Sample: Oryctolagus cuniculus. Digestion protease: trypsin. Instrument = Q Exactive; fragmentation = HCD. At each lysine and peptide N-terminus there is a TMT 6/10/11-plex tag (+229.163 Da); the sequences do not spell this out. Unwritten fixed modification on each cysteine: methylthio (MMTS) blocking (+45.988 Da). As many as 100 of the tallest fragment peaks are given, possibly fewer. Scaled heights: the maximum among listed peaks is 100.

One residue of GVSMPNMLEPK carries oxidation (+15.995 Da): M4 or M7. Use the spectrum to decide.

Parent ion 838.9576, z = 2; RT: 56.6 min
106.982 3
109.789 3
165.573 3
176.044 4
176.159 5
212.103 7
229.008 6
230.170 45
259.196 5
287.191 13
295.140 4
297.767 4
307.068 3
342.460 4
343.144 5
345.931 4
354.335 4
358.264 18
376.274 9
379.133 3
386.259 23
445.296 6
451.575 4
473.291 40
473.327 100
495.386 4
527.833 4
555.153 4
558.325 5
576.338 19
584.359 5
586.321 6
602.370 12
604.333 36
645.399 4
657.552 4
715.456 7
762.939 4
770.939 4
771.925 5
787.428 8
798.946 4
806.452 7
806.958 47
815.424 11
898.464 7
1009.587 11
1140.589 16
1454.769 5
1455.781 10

Localized to M7: GVSMPNM[Oxidation]LEPK. b4+ at 604.333 and b6+ at 815.424: consistent with M7, not with M4.

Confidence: almost certain
Matched peaks: 212.103 -> PN internal, 230.170 -> intact tag, 259.196 -> a1+, 287.191 -> b1+, 343.144 -> MPN internal, 358.264 -> a2+, 376.274 -> y1+, 386.259 -> b2+, 445.296 -> a3+, 473.291 -> b3+, 473.327 -> y2+, 576.338 -> a4+, 584.359 -> y3-H2O+, 586.321 -> b4-H2O+, 602.370 -> y3+, 604.333 -> b4+, 715.456 -> y4+, 787.428 -> a6+, 806.958 -> parent-CH4SO++, 815.424 -> b6+, 898.464 -> b7-CH4SO+, 1009.587 -> y7-CH4SO+, 1140.589 -> b9-CH4SO+